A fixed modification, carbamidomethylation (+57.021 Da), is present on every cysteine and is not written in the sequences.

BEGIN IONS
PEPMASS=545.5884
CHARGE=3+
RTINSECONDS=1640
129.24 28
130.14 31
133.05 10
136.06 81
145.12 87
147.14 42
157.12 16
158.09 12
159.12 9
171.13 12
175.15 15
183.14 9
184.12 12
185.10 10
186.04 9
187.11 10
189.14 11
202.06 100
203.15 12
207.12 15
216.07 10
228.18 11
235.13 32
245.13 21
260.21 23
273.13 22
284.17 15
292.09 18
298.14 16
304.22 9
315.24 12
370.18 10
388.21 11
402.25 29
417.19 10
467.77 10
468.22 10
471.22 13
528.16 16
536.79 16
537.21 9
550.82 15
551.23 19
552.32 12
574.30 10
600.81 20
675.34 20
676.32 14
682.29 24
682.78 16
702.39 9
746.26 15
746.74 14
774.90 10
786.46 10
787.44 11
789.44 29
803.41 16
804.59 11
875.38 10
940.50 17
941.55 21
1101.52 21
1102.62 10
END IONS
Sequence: SGGAYVCHQTGEQIK (0.99)
Chemical formula: C68H107N21O24S | Calculated mass: 1633.7519 Da | Error: -5.2 ppm | Share of listed intensity explained: 49% | Protein match: glutamine--tRNA ligase (AB1Y20_008785, A0AB34ITD5) | Protein's organism: Prymnesium parvum
Assignments: 202.06: b_3; 145.12: b_2; 136.06: imm(Y); 147.14: y_1; 130.14: y_1-NH3; 402.25: y_7^2; 682.29: y_11^2; 260.21: y_2; 273.13: b_4; 245.13: a_4; 675.34: y_6; 940.50: y_8; 803.41: y_7; 550.82: y_9^2 or b_11-H2O^2; 471.22: y_8^2; 184.12: b_3-H2O; 388.21: y_3; 804.59: y_7 M+1; 786.46: y_7-NH3; 574.30: y_5

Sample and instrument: Source species: Prymnesium parvum. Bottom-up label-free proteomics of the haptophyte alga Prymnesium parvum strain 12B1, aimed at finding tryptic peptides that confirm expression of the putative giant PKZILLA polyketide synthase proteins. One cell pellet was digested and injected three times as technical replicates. The sample: strain: 12B1; material: lyophilized cell pellet; extract: tryptic peptides (urea/SDS lysate). Digestion enzyme: trypsin. Spectra were recorded on Orbitrap Fusion using HCD fragmentation. MS2 resolution: low (0.5 m/z tolerance).